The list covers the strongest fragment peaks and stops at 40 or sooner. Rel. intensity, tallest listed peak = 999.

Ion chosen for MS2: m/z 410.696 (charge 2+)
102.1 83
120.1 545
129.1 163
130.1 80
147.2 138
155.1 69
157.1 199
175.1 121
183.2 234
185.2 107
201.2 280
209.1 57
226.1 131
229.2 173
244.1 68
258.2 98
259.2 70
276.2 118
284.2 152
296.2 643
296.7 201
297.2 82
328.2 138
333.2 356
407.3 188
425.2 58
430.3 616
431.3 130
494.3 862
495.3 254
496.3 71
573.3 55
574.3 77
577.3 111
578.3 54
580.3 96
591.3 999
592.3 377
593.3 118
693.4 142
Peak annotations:
147.2 y1 +K
276.2 y2 +E
333.2 y3 +G
430.3 y4 +P
577.3 y5 +F
244.1 b2 +EN
129.1 y1-H2O
258.2 y2-H2O
226.1 b2-H2O
102.1 a1
120.1 immonium F
431.3 y4 M+1
578.3 y5 M+1
Leading candidate: ENFPGEK 99%
Modified residues: none
Chemical formula: C36H53N9O13
Explained intensity: 31%
Bonds covered: 5 of 6
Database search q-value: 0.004
Taxon: Nitrosopumilus maritimus
Neutral mass: 819.377 Da

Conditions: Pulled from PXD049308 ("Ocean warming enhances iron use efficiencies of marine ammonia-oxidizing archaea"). Origin (species): Nitrosopumilus maritimus SCM1. Protein cleavage by trypsin. Measured on Orbitrap Fusion. Fragments were measured at unit resolution, so match them within 0.5 m/z.